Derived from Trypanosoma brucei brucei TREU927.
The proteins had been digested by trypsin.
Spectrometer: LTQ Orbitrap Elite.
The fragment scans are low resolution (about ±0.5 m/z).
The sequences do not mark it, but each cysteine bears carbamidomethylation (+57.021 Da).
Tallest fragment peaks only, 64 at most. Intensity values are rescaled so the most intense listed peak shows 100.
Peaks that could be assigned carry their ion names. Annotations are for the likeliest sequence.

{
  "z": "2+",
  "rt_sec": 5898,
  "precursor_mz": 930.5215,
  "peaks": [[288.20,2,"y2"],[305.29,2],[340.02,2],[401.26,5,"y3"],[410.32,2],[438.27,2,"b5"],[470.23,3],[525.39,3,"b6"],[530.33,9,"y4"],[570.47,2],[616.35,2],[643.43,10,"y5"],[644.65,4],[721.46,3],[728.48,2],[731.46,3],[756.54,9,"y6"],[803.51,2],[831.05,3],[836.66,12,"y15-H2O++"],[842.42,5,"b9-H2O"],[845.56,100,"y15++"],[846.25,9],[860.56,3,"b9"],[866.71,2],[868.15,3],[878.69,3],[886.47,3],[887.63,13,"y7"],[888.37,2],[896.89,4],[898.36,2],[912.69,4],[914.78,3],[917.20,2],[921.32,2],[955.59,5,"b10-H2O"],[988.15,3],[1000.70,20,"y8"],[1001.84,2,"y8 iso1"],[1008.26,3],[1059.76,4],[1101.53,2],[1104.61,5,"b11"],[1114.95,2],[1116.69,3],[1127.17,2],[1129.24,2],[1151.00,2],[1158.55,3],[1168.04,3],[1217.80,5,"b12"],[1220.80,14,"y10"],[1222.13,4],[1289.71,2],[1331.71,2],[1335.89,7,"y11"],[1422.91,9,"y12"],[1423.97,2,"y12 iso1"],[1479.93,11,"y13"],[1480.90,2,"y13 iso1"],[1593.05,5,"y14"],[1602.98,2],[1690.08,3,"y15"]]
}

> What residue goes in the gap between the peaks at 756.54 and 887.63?
Observed 131.09, residue mass 131.04, matched to methionine (M).

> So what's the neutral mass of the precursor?
Using (m/z − 1.00728) × 2, the mass is 1859.028 Da.

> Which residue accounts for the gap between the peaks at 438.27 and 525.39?
The gap is 87.12, which matches serine (S), residue mass 87.03.

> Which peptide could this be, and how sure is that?
GLPLGSDGYLMILEILR
Probability correct: 0.99

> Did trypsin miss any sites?
None were missed.

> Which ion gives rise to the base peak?
The peak at m/z 845.56 is assigned to y15++, which represents the last 15 residues (PLGSDGYLMILEILR), charge 2+.

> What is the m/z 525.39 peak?
Peak m/z 525.39 -> b6: the first 6 residues (GLPLGS), charge 1+.